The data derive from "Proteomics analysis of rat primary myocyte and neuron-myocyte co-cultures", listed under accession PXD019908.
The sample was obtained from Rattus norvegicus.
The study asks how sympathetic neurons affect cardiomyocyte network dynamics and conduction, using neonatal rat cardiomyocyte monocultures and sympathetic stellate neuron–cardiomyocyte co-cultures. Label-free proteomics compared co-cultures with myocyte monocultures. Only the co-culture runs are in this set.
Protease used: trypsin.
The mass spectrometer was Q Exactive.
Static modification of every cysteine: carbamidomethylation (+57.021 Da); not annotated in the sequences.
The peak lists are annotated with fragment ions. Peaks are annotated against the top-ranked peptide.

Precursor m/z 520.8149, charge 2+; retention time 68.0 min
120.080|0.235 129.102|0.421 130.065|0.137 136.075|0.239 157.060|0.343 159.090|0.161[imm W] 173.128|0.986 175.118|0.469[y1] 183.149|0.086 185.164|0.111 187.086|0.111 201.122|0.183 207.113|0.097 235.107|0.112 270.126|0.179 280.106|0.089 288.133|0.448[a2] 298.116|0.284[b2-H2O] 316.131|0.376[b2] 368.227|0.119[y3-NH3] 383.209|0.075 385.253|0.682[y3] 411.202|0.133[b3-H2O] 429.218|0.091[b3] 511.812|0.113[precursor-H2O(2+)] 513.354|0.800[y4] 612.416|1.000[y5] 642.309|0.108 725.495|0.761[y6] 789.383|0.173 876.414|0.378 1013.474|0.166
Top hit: EWLVKPIR, probability 99%
Modified residues: none | Calculated mass: 1039.6179 Da | Precursor error: -2.5 ppm | Intensity explained: 56% | Cleavages seen: 5 of 7